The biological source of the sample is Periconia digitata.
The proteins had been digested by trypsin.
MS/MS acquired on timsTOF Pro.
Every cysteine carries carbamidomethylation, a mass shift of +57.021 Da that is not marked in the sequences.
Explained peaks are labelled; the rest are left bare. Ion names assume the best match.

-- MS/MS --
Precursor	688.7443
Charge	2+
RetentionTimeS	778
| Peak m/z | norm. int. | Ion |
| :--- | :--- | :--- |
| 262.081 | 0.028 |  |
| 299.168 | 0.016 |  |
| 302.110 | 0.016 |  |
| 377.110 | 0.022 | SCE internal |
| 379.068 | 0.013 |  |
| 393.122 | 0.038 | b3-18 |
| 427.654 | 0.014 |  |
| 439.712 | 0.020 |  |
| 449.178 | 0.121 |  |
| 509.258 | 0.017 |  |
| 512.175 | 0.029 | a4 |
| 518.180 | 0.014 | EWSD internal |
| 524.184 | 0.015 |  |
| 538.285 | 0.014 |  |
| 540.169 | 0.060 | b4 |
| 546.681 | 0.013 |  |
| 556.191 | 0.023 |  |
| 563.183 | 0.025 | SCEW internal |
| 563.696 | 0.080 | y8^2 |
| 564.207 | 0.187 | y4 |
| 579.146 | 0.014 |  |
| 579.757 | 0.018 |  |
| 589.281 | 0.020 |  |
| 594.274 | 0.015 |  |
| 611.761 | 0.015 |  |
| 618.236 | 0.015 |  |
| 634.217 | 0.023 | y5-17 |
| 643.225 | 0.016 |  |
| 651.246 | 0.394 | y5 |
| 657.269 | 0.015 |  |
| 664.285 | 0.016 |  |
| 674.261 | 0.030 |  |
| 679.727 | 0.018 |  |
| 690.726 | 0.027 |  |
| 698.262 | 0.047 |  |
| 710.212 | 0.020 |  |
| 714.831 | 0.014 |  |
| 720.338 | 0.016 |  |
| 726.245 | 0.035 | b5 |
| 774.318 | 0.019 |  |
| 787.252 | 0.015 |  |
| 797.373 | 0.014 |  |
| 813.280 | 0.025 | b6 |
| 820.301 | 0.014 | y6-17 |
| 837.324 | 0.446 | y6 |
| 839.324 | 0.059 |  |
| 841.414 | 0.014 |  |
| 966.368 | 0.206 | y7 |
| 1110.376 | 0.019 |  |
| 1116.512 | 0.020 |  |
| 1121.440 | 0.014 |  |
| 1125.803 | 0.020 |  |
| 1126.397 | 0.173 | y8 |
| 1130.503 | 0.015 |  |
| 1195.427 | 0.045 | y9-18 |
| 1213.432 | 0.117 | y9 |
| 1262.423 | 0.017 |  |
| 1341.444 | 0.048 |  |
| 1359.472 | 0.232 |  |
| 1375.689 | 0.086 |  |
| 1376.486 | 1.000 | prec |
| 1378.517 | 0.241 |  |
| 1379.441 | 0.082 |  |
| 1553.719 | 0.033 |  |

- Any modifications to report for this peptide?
  Negative.

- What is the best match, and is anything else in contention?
  * YSCEWSDCNR	confident